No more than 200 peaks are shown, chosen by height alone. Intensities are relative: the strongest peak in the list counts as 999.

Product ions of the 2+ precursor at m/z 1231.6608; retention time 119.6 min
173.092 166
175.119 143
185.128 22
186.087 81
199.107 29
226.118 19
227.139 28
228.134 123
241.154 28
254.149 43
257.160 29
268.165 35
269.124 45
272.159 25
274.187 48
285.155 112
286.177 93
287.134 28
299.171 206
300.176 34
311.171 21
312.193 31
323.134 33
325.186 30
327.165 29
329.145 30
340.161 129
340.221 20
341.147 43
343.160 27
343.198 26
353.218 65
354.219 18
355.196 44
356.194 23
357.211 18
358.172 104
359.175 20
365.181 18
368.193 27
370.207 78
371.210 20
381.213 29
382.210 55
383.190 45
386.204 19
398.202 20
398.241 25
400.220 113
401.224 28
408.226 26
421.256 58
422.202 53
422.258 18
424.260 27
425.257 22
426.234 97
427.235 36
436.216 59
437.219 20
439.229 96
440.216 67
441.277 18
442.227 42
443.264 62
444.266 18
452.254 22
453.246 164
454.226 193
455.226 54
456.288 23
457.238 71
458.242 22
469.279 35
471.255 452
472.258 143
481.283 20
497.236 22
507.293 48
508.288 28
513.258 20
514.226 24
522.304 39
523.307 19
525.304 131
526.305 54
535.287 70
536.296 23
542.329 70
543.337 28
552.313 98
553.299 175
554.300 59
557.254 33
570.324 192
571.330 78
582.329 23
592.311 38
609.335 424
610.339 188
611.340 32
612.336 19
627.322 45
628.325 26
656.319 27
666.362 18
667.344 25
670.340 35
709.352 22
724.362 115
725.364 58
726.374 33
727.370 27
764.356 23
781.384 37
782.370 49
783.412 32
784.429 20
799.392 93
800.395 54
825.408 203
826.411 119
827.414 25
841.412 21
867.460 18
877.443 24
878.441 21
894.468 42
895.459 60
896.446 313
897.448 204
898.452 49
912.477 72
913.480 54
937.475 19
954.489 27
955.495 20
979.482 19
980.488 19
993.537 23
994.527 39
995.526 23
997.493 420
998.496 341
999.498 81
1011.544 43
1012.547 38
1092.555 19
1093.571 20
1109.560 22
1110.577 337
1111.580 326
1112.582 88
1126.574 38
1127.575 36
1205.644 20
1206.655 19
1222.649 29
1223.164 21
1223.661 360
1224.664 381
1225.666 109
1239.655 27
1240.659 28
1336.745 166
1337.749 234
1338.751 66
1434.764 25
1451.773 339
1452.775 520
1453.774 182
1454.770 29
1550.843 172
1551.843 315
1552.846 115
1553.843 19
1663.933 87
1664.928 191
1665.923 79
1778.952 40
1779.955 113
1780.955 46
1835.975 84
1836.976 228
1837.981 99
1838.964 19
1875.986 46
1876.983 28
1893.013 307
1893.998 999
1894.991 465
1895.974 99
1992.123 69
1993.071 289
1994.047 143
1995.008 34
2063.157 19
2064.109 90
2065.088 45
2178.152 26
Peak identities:
y1 +R 175.119
y2 +V 274.187
y3 +F 421.256
y4 +T 522.304
y5 +S 609.335
y6 +D 724.362
y7 +T 825.408
y8 +A 896.446
y9 +T 997.493
y10 +L 1110.577
y11 +L 1223.661
y12 +I 1336.745
y13 +D 1451.773
y14 +V 1550.843
y15 +L 1663.933
y16 +D 1778.952
y17 +G 1835.975
b2 +TA 173.092
b3 +L 286.177
b4 +N 400.220
b5 +A 471.255
b6 +V 570.324
b9 +GGD 799.392
b10 +L 912.477
b11 +V 1011.544
b12 +D 1126.574
b13 +I 1239.655
y2-NH3 257.160
y5-NH3 592.311
y9-H2O 979.482
y11-H2O 1205.644
b3-H2O 268.165
b4-H2O 382.210
b4-NH3 383.190
b5-H2O 453.246
b5-NH3 454.226
b6-H2O 552.313
b6-NH3 553.299
b8-H2O 666.362
b8-NH3 667.344
b9-H2O 781.384
b9-NH3 782.370
b10-H2O 894.468
b10-NH3 895.459
b11-H2O 993.537
b11-NH3 994.527
a6 542.329
p-H2O²⁺ 1222.649
internal-AL 185.128
internal-NA 186.087
internal-LN 228.134
internal-NAV 285.155
internal-ALN 299.171
internal-VGGD 329.145
internal-GGDL 343.160
internal-ALNA 370.207
internal-LNAV 398.241
internal-ALN+i 300.176
internal-ALNA+i 371.210
b4+i 401.224
y3+i 422.258
b5-NH3+i 455.226
b5+i 472.258
y4+i 523.307
a6+i 543.337
b6-NH3+i 554.300
b6+i 571.330
y5+i 610.339
y5+2i 611.340
y6+i 725.364
y6+2i 726.374
y6+3i 727.370
b9+i 800.395
y7+i 826.411
y7+2i 827.414
y8+i 897.448
y8+2i 898.452
b10+i 913.480
y9-H2O+i 980.488
b11-NH3+i 995.526
y9+i 998.496
y9+2i 999.498
b11+i 1012.547
y10+i 1111.580
y10+2i 1112.582
b12+i 1127.575
y11-H2O+i 1206.655
y11+i 1224.664
y11+2i 1225.666
b13+i 1240.659
y12+i 1337.749
y12+2i 1338.751
y13+i 1452.775
y13+2i 1453.774
y13+3i 1454.770
y14+i 1551.843
y14+2i 1552.846
y14+3i 1553.843
Leading candidate: TALNAVGGDLVDILLTATDSTFVR (high, 99%)
Chemical formula: C108H180N28O37 | Calculated monoisotopic mass: 2461.3064 Da | Species: Myxococcus xanthus | Measured neutral mass: 2461.307 Da | Residues the ladder does not order: T1-A2

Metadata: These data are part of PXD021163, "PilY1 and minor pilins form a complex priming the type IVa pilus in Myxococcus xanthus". Sample organism: Myxococcus xanthus DK 1622. Recorded for this sample: strain: DK1622 derivative. Proteolysis was carried out with trypsin. The instrument used was Q Exactive.